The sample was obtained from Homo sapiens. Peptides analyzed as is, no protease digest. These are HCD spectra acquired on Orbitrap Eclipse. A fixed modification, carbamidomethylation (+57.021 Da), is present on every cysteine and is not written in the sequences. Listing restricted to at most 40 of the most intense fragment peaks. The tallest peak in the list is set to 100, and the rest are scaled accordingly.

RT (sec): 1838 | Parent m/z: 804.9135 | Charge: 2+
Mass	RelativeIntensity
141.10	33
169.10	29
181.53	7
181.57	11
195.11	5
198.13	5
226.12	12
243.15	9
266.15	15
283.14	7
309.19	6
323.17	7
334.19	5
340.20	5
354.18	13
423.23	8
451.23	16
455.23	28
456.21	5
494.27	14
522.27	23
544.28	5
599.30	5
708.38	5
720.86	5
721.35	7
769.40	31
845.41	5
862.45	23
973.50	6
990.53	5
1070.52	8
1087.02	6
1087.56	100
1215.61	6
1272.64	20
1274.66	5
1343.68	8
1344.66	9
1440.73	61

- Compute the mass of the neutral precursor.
  The m/z less the proton mass (1.00728), all multiplied by 2, is 1607.812 Da.

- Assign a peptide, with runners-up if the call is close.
  APPAGQPQGPPRPPQGG
How sure: near certain, 99%
Runners-up: none

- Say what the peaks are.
  455.23 → y5
708.38 → y7
862.45 → y9
1087.56 → y11
544.28 → y11^2
1215.61 → y12
1272.64 → y13
1343.68 → y14
1440.73 → y15
769.40 → y16^2
169.10 → b2
266.15 → b3
522.27 → b6
141.10 → a2
494.27 → a6
195.11 → int. PP
198.13 → int. QP-CO
226.12 → int. QP
354.18 → int. QPQ
451.23 → int. PPAGQ

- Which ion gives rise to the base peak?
  The annotation at m/z 1087.56 is y11, which stands for the last 11 residues (PQGPPRPPQGG), charge 1+.

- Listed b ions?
  b2, b3 and b6.

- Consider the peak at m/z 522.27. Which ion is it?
  That's b6 at m/z 522.27, in other words the first 6 residues (APPAGQ), charge 1+.